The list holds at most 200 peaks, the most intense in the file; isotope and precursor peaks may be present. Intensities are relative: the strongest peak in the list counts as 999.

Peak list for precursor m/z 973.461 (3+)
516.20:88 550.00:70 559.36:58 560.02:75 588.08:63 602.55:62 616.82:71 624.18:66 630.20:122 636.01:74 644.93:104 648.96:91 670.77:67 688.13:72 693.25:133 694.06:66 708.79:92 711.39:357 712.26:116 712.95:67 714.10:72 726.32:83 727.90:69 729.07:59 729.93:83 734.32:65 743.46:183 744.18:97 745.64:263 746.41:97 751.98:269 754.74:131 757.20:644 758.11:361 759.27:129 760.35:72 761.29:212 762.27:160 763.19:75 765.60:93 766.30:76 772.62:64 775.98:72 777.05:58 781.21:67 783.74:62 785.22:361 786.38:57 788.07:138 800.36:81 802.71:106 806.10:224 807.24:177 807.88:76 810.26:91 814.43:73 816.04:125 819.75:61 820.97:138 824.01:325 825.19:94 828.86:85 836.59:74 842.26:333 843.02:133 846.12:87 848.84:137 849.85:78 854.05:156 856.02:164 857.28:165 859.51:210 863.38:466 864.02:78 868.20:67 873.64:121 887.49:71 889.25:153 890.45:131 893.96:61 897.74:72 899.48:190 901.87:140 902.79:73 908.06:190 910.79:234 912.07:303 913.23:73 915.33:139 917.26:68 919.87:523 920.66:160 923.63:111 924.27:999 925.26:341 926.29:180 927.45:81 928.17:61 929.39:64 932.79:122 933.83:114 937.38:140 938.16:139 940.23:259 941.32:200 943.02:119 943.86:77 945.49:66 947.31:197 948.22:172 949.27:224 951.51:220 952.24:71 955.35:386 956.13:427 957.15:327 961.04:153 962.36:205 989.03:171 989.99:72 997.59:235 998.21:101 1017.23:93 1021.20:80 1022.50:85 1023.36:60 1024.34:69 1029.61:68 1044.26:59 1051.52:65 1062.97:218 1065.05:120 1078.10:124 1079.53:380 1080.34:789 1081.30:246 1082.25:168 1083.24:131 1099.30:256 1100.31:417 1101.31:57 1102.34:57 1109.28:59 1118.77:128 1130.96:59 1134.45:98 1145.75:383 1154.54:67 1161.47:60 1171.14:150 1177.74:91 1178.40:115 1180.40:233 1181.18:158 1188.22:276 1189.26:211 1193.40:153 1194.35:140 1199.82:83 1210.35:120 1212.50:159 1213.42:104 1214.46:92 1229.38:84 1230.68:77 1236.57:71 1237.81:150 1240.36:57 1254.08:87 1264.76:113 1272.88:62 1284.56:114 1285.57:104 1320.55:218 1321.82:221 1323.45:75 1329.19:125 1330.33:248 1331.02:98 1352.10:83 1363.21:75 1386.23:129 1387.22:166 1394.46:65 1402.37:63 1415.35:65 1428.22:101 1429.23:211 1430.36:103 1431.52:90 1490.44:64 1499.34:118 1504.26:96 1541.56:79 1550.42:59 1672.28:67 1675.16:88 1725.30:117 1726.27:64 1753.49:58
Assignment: LSPFGSHSDSPDSNPEALGVYMANALNK (0.90)
Modifications: none | Theoretical neutral mass: 2917.3552 Da | Share of listed intensity explained: 16% | Protein match: NADH:flavin oxidoreductase/NADH oxidase N-terminal domain-containing protein (KP509_11G058100, A0A8T2TUW8) | Protein positions: 247-274 | Taxon: Ceratopteris richardii | Neutral mass: 2917.361 Da
Marked peaks: 924.27 [y8] | 1080.34 [y10] | 919.87 [b18 2+] | 863.38 [b17 2+] | 1079.53 [b21 2+] | 925.26 [y8 isotope] | 1081.30 [y10 isotope] | 761.29 [y7] | 1237.81 [y24 2+ or b24 2+] | 630.20 [y6] | 1264.76 [y12] | 998.21 [b20 2+] | 726.32 [b7] | 559.36 [y5]

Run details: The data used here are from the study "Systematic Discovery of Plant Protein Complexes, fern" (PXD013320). The origin of the sample is Ceratopteris richardii. Experimental condition: run type: fraction series; material: frond extract; extract: native extract, size exclusion chromatography. The sample was digested using trypsin. Note that the instrument was Orbitrap Fusion. Fragments were measured at unit resolution, so match them within 0.5 m/z.